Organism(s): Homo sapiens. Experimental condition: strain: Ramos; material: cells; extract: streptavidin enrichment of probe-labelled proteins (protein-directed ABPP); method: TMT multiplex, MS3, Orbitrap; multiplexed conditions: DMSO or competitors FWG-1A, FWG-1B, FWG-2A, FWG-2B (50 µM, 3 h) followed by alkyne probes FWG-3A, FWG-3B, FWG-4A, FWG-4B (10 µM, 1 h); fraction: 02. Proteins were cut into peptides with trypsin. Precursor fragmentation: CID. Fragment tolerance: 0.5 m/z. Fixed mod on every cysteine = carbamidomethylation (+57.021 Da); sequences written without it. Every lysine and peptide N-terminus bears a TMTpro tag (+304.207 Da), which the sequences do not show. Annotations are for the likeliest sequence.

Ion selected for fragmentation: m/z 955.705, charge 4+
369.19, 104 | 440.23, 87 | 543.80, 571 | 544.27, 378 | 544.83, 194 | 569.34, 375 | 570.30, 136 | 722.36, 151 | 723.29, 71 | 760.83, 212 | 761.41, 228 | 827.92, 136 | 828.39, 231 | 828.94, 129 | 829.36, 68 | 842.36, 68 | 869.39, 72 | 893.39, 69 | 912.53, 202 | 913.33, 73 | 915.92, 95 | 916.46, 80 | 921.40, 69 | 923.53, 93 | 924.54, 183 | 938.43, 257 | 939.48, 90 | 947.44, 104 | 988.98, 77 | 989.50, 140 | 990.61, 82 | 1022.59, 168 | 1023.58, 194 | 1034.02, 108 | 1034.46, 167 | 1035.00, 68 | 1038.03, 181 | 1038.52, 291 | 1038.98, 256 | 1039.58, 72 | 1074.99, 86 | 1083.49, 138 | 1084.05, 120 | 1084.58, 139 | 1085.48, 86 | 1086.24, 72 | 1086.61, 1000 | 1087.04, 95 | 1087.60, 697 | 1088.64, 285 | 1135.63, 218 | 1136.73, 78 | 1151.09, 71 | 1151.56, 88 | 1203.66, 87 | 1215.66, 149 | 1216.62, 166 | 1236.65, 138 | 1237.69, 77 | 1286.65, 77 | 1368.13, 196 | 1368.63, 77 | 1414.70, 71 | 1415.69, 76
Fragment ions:
722.36 y6
989.50 y9
1086.61 y10
543.80 y10++
1215.66 y11
1286.65 y12
1415.69 y13
828.39 y16++
923.53 b6
1022.59 b7
1135.63 b8
1236.65 b9
1034.02 b16++
1083.49 b17++
723.29 y6 isotope
990.61 y9 isotope
1136.73 b8 isotope
1237.69 b9 isotope
Suggested sequence: GTTEDDVLTGQVEEQCVPAAEAEPPAVSETTER
Confidence in the match: 0.90
Modified residues: only the fixed ones
Elemental formula: C152[13C]7H256N40[15N]2O64S
Monoisotopic mass: 3818.7965 Da
Organism: Homo sapiens
Neutral mass: 3818.791 Da
Order taken from the database: G1-D6, G10-C16, P18-A20, P25-V27, S28-R33